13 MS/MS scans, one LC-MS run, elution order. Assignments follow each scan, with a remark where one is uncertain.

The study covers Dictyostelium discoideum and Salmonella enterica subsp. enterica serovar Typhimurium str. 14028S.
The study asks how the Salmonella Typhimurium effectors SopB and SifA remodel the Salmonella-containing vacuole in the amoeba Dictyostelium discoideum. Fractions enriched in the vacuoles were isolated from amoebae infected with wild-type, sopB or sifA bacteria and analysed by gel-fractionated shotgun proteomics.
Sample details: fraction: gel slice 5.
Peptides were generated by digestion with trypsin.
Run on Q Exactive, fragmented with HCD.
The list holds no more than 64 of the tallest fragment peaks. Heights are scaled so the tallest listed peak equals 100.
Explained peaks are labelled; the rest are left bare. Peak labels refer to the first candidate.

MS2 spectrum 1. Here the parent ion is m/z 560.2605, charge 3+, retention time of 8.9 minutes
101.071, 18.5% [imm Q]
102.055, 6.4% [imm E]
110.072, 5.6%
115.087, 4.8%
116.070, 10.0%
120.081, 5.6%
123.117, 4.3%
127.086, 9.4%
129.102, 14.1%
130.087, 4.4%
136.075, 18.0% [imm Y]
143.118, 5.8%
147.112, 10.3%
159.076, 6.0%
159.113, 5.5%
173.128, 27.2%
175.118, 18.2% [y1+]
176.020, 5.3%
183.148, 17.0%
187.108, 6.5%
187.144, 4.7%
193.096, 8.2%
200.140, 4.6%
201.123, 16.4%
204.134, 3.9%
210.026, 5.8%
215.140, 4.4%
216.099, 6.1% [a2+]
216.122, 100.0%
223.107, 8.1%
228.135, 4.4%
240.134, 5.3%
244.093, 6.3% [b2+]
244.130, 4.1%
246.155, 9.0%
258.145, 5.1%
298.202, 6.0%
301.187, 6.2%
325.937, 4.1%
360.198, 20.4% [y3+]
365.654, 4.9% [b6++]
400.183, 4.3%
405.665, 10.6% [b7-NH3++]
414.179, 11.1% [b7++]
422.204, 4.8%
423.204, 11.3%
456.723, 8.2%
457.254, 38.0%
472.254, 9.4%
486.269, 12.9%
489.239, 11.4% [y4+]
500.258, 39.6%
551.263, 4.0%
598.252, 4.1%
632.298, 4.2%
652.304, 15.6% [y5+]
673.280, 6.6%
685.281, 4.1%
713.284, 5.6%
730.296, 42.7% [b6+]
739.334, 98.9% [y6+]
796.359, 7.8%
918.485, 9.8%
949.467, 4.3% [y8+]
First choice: AD[+57.0215]DKENPISYEGQR (30%); or [+57.0215]-ADDKENPISYEGQR (30%); or ADD[+57.0215]KENPISYEGQR (5%)
Neutral mass: 1677.760 Da

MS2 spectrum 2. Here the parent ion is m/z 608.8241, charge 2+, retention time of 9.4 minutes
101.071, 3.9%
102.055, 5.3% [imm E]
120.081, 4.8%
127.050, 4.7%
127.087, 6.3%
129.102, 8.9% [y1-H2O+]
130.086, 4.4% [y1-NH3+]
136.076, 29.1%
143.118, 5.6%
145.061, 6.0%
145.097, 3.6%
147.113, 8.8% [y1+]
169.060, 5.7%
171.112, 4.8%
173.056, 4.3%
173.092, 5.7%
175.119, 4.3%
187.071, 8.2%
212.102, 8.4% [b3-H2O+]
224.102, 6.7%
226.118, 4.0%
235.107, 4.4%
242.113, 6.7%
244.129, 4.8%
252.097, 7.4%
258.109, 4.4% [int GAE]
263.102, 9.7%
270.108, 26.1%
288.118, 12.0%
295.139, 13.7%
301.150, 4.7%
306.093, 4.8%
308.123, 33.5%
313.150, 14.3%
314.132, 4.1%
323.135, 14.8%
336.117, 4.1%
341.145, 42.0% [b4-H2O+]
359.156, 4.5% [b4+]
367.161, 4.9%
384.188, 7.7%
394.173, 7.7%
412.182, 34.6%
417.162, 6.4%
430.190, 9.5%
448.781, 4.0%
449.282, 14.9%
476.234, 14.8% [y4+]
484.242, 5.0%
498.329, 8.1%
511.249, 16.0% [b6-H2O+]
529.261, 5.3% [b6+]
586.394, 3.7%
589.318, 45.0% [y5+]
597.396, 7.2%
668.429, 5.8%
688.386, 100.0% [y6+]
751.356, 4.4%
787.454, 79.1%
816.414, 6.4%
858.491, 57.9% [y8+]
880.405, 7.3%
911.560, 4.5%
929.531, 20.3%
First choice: TGAEGIVLEQ[+0.9840]AK (45%); or TGEAGIVLEQ[+0.9840]AK (30%)
Neutral mass: 1215.634 Da

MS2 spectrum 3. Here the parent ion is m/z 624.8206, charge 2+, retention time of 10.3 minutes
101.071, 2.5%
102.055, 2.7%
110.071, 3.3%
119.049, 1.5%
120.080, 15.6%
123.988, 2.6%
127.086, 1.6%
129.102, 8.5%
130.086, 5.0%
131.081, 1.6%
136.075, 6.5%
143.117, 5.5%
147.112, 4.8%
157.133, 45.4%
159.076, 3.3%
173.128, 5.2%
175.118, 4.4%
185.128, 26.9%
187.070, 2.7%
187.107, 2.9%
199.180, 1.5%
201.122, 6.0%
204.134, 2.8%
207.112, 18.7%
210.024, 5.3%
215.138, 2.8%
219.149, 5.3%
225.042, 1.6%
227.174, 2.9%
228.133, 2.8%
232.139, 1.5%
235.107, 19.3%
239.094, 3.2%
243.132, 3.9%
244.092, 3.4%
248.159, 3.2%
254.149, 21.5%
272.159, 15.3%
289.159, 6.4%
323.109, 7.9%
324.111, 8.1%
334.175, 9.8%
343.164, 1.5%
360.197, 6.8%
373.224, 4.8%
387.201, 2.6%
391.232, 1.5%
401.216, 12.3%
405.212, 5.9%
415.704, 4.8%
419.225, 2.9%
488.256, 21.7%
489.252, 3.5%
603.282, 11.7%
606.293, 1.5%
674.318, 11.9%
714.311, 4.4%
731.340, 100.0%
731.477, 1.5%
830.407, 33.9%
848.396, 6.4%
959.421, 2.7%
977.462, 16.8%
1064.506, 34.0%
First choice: unassigned
Neutral mass: 1247.627 Da

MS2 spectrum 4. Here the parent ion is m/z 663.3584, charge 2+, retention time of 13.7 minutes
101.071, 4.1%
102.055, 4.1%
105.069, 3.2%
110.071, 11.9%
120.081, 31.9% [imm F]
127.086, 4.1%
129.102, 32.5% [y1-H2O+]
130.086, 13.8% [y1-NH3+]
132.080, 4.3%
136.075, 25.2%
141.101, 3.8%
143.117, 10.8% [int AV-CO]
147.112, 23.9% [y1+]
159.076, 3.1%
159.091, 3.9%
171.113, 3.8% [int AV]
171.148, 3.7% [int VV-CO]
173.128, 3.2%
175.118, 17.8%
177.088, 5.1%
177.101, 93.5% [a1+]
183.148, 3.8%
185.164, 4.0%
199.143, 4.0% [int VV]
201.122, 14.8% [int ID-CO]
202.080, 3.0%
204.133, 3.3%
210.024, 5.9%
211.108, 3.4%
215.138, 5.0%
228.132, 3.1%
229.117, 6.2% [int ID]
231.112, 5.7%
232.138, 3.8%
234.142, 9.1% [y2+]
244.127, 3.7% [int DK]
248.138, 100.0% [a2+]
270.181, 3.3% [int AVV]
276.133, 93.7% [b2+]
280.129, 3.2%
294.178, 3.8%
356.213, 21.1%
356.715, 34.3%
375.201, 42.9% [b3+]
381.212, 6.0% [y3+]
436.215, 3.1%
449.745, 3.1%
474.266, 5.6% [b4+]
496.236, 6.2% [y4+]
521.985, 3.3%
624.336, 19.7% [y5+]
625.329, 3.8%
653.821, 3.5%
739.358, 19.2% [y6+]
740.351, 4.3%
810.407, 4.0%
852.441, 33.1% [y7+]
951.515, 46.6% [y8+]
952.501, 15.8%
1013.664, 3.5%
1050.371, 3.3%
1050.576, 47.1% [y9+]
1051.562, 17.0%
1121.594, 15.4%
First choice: [+57.0215]-FAVVIDKDFSK (75%)
Neutral mass: 1324.702 Da

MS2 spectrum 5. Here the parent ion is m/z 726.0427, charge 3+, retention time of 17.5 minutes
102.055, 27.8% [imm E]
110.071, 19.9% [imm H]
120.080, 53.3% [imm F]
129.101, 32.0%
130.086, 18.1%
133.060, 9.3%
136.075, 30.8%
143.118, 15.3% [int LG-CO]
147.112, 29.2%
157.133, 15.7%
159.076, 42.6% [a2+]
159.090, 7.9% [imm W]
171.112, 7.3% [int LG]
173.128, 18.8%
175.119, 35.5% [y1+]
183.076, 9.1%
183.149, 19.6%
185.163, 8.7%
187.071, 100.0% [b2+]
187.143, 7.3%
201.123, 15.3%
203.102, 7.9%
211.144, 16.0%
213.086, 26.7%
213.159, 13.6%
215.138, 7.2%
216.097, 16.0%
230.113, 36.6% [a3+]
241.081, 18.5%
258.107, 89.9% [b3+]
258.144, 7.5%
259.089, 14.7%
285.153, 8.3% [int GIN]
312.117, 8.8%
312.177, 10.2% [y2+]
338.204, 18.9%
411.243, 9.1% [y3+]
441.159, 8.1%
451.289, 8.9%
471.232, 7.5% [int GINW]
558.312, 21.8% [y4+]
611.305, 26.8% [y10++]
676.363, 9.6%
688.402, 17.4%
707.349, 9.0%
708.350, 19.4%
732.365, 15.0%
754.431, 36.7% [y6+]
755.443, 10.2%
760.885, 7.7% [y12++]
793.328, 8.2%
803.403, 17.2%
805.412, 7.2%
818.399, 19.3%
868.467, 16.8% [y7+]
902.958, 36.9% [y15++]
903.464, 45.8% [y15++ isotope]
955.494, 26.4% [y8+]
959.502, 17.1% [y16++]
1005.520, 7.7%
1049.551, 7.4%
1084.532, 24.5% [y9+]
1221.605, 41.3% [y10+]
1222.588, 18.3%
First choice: DAALGINWLHESNPVFVHR isolated at M+1 (99%)
Explained intensity: 58% | Neutral mass: 2175.106 Da (M+1 peak)

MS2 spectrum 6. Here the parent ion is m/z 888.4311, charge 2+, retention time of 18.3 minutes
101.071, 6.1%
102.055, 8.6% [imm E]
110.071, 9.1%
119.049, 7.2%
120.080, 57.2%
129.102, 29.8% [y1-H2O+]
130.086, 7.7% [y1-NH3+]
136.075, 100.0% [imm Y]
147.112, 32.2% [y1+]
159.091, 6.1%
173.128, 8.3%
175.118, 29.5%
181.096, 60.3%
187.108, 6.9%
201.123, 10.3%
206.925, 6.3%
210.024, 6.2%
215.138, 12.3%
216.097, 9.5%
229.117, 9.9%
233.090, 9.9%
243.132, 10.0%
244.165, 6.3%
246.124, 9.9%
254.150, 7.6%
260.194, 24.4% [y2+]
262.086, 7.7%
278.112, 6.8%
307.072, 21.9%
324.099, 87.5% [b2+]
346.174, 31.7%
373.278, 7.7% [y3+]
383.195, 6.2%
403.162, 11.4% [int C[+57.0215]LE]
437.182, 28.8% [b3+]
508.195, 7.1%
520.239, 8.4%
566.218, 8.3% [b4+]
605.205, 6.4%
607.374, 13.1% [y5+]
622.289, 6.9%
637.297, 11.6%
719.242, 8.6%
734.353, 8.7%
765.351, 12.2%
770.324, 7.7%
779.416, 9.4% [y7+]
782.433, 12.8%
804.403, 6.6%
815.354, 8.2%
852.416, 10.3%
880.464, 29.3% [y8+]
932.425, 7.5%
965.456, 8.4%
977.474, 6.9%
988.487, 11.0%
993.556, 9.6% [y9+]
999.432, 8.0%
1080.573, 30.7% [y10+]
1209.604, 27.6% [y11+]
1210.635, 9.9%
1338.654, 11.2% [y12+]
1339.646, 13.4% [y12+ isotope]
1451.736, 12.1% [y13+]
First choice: YC[+57.0215]LEESITGDYALIK isolated at M+1 (99%)
Explained intensity: 49% | Neutral mass: 1774.848 Da (M+1 peak)

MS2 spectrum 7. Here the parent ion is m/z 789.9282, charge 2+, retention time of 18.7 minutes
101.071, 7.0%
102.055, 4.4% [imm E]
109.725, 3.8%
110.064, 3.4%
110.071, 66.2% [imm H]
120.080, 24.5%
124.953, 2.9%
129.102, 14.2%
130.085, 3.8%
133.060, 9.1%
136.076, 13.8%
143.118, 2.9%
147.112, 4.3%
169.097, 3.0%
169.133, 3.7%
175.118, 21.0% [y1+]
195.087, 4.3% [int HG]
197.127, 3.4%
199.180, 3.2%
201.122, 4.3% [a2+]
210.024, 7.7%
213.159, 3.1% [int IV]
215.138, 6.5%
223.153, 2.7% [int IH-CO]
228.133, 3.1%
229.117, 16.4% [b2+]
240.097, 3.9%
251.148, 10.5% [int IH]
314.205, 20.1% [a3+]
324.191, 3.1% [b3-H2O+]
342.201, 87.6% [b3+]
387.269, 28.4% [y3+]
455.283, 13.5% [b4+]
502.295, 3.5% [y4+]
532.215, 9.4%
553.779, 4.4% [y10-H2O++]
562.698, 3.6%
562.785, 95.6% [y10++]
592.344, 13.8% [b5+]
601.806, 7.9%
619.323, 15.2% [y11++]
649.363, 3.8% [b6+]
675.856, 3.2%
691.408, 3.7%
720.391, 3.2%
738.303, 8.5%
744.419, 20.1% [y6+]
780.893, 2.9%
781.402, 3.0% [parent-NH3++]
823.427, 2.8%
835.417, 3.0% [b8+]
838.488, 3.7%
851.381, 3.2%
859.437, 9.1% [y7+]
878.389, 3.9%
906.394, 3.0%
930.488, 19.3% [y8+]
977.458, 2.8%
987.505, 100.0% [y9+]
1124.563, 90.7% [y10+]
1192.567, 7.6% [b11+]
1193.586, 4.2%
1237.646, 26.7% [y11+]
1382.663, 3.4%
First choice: [+27.9949]-SLIIHGADEIDIVR (65%); or S[+27.9949]LIIHGADEIDIVR (20%)
Neutral mass: 1577.842 Da

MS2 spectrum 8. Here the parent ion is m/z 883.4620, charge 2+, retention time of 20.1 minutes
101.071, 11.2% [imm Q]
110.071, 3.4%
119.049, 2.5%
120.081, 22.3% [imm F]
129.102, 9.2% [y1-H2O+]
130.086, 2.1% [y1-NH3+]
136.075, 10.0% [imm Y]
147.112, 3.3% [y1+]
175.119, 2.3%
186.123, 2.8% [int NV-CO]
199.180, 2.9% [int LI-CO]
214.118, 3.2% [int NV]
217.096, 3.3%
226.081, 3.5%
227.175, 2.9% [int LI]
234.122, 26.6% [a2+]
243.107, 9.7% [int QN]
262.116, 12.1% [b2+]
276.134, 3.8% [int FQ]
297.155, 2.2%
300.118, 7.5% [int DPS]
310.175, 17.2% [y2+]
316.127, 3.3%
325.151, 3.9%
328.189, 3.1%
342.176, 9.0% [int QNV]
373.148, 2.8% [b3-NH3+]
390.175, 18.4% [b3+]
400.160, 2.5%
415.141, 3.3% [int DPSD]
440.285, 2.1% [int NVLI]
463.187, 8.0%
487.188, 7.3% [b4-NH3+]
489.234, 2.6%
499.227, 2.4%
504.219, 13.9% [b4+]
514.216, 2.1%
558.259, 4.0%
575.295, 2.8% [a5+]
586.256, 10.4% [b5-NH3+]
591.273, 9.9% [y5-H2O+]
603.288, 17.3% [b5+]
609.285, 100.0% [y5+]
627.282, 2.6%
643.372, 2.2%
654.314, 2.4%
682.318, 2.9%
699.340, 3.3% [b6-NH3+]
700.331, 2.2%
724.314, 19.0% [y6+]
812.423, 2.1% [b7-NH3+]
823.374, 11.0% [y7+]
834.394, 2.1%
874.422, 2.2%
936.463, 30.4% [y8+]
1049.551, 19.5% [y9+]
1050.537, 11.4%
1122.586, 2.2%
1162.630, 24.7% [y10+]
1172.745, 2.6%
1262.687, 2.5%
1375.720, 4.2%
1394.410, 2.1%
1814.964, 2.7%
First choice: NFQNVLIIVDPSDYK isolated at M+1 (99%)
Explained intensity: 83% | Neutral mass: 1764.909 Da (M+1 peak)

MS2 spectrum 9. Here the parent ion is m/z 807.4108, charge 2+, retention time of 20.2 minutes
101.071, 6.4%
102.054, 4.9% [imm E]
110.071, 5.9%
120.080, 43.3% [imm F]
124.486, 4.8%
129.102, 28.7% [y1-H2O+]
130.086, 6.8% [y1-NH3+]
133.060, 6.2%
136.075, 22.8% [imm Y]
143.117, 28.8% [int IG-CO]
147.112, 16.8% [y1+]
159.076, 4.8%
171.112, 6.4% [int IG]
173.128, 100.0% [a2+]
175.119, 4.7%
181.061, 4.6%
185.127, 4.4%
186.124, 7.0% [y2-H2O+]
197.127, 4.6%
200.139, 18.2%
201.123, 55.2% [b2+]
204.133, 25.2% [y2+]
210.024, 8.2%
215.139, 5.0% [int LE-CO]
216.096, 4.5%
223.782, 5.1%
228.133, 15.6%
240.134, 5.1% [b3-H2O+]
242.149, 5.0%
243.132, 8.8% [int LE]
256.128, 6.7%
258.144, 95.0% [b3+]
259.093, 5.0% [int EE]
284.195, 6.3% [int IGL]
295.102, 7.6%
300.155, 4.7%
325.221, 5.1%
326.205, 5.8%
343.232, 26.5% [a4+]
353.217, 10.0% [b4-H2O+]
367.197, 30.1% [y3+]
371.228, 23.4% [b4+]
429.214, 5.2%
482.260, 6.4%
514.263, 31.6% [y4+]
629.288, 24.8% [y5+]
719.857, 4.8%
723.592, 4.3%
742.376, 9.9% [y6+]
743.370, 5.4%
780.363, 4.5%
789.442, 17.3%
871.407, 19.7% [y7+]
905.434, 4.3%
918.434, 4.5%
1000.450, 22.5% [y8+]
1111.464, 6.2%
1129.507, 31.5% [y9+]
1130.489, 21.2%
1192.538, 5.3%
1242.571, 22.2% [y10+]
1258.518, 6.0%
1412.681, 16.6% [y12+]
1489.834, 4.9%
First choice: SIGLLEEEIDFYGK isolated at M+1 (99%)
Explained intensity: 76% | Neutral mass: 1612.807 Da (M+1 peak)

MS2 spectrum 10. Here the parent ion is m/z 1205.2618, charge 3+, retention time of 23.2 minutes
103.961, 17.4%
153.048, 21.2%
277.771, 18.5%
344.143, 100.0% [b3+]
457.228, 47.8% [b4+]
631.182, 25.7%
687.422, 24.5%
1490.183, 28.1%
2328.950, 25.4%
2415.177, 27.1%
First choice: DVELIPFFPNQQSLVSIPDQDAEEQHLSM[+15.9949]IR isolated at M+2 (55%)
Neutral mass: 3612.764 Da (M+2 peak)

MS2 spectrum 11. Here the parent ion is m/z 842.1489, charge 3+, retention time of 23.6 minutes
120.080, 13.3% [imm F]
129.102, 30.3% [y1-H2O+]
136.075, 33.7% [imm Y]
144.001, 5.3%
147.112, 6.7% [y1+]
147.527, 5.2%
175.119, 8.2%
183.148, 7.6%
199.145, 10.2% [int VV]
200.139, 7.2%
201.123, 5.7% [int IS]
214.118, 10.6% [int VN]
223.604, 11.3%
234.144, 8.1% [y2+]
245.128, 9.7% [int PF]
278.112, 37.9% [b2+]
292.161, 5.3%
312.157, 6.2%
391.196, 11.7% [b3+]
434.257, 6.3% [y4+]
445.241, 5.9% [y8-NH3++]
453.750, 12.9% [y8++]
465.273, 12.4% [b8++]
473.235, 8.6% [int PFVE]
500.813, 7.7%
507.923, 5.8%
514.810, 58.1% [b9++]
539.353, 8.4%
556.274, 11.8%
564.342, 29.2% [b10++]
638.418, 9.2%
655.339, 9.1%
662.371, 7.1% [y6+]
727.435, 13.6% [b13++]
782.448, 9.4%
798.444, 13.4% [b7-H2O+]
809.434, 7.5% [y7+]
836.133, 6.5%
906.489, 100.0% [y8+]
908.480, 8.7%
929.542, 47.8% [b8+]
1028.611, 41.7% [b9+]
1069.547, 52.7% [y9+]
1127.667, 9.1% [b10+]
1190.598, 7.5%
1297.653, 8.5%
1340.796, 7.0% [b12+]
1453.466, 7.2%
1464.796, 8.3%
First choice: YNIKPISIVVVNLYPFVETVSK isolated at M+2 (99%)
Explained intensity: 79% | Neutral mass: 2523.425 Da (M+2 peak)

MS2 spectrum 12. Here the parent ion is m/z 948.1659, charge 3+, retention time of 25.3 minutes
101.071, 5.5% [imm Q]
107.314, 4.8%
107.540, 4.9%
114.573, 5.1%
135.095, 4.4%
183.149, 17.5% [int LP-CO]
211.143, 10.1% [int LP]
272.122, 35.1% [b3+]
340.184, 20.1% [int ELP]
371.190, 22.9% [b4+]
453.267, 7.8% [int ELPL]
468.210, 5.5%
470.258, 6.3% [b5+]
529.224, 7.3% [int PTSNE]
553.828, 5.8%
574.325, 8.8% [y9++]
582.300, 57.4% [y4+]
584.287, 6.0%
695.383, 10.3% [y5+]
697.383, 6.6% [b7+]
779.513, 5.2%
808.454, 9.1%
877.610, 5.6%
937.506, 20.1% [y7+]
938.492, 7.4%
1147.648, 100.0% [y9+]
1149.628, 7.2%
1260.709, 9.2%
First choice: DGVVVNLNQNPTSNELPLELIPFYR isolated at M+1 (90%)
Explained intensity: 81% | Neutral mass: 2841.476 Da (M+1 peak)

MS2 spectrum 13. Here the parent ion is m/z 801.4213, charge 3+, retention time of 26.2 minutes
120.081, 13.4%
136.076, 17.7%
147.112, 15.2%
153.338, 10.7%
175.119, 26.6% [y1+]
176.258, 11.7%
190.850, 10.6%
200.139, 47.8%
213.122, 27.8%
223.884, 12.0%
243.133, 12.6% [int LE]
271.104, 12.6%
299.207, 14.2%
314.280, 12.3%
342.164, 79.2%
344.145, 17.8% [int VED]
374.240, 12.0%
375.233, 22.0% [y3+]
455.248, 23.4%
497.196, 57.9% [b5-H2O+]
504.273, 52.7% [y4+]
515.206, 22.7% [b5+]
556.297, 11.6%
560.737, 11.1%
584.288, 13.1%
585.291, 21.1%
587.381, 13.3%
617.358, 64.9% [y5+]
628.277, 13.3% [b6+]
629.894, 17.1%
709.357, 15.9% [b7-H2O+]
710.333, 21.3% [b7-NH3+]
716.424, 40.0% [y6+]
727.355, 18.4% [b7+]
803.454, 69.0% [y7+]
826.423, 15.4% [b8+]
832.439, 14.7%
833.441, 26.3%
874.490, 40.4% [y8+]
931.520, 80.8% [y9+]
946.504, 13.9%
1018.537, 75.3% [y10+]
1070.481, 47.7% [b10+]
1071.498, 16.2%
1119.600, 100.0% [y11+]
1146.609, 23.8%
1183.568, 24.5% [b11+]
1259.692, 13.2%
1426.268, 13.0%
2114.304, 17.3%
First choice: EGDNVLVVEDLVTSGASVLETVR isolated at M+1 (99%)
Explained intensity: 61% | Neutral mass: 2401.242 Da (M+1 peak)